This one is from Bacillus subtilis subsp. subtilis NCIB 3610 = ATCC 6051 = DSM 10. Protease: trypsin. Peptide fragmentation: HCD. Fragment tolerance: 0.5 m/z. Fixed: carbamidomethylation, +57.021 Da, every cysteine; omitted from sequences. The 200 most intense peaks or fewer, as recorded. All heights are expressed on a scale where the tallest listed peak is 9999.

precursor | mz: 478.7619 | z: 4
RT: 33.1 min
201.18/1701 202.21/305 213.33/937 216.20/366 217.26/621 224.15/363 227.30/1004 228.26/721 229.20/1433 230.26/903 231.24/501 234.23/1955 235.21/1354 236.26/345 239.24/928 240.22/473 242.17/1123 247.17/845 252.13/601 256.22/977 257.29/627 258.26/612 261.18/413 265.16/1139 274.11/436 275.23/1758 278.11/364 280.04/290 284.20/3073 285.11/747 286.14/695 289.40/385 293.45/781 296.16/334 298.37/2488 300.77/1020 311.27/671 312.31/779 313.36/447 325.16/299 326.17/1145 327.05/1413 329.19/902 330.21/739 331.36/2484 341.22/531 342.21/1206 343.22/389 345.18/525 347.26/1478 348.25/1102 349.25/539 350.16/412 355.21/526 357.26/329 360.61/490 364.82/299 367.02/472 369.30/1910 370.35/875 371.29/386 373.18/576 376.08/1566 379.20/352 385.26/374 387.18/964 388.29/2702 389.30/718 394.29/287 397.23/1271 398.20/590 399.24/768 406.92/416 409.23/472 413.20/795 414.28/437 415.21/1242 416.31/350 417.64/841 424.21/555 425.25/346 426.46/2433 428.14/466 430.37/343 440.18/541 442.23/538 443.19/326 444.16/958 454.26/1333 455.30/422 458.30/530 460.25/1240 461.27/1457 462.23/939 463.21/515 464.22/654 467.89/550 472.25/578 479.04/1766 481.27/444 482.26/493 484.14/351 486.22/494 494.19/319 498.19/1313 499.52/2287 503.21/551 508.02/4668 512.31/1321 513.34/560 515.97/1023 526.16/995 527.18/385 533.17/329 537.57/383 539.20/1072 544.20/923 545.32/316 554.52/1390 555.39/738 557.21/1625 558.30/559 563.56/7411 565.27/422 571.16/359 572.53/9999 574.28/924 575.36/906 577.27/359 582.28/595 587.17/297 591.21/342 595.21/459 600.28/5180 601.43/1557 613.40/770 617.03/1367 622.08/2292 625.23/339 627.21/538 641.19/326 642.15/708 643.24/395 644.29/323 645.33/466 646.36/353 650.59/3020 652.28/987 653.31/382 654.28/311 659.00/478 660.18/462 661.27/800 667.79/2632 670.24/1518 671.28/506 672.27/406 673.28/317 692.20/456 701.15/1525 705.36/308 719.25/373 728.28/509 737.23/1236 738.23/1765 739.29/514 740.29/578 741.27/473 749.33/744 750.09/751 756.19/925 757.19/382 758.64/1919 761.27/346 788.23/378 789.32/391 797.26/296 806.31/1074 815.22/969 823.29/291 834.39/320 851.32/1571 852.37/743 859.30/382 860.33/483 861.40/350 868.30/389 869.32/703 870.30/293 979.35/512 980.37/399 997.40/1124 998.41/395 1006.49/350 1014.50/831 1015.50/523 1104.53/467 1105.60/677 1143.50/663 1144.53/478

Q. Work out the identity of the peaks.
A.
| m/z | ion |
|---|---|
| 275.23 | y2 |
| 388.29 | y3 |
| 600.28 | y5 |
| 851.32 | y7 |
| 1014.50 | y8 |
| 508.02 | y8 2+ |
| 572.53 | y9 2+ |
| 622.08 | y10 2+ |
| 650.59 | y11 2+ |
| 701.15 | y12 2+ |
| 758.64 | y13 2+ |
| 284.20 | b3 |
| 397.23 | b4 |
| 512.31 | b5 |
| 613.40 | b6 |
| 256.22 | a3 |
| 369.30 | a4 or y6 2+ |
| 389.30 | y3 M+1 |
| 513.34 | b5 M+1 |
| 601.43 | y5 M+1 |
| 852.37 | y7 M+1 |
| 1015.50 | y8 M+1 |

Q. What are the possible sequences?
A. {"VAIIDTGVEYNHPDLKK": 0.99}

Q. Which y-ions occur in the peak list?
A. y2, y3, y5, y7, y8, y9, y10, y11, y12 and y13.

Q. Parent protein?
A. Minor extracellular protease Vpr (vpr, P29141), residues 185 to 201.

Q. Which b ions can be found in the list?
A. b3, b4, b5 and b6.